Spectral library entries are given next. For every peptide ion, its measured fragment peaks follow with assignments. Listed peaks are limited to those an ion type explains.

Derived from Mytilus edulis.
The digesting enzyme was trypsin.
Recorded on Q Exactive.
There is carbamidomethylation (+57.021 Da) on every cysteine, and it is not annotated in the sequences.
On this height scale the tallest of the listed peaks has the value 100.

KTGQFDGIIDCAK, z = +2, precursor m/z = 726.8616
101.071 (6) (Q immonium)
101.107 (5) (a(1))
120.080 (41) (F immonium)
129.102 (100) (y(1)-H2O)
130.086 (23) (y(1)-NH3)
133.043 (4) (C(cam) immonium)
147.112 (38) (y(1))
218.149 (19) (y(2))
339.164 (5) (b(6)²⁺)
378.178 (42) (y(3))
493.206 (37) (y(4))
606.287 (22) (y(5))
677.320 (13) (b(6))
776.393 (25) (y(7))
847.422 (19) (b(8))
891.411 (17) (y(8))
960.512 (7) (b(9))
1038.484 (23) (y(9))
1075.534 (14) (b(10))
1223.570 (23) (y(11))
1324.614 (25) (y(12))
Match probability: 99%